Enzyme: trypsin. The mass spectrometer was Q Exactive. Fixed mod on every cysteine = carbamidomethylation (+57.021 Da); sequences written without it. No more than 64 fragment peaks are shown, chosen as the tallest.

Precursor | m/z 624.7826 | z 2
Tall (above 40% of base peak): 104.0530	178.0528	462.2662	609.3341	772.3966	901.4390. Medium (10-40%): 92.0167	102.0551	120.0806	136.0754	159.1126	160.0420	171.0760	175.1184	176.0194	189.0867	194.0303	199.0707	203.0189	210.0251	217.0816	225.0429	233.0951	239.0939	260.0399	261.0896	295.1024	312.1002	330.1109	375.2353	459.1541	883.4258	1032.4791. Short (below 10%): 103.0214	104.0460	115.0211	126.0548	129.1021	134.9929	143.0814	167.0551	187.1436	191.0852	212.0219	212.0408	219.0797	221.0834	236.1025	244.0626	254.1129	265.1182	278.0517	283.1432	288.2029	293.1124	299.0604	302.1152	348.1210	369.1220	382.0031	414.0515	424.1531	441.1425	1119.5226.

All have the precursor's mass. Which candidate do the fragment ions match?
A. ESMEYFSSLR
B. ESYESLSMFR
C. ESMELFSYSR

A
b and y ions that find a matching peak: 10 for A, 4 for B and 7 for C.

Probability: 99%
Peak labels:
- 772.3966: y6
- 609.3341: y5
- 104.0530: immonium M
- 901.4390: y7
- 462.2662: y4
- 330.1109: b3-H2O
- 261.0896: internal ME
- 1032.4791: y8
- 199.0707: b2-H2O
- 217.0816: b2
- 102.0551: a1
- 175.1184: y1
- 459.1541: b4-H2O
- 189.0867: a2
- 883.4258: y7-H2O
- 375.2353: y3
- 136.0754: immonium Y
- 233.0951: internal ME-CO
- 120.0806: immonium F
- 348.1210: b3
- 219.0797: internal SM
- 191.0852: internal SM-CO
- 288.2029: y2
- 424.1531: internal MEY
- 293.1124: internal EY
- 265.1182: internal EY-CO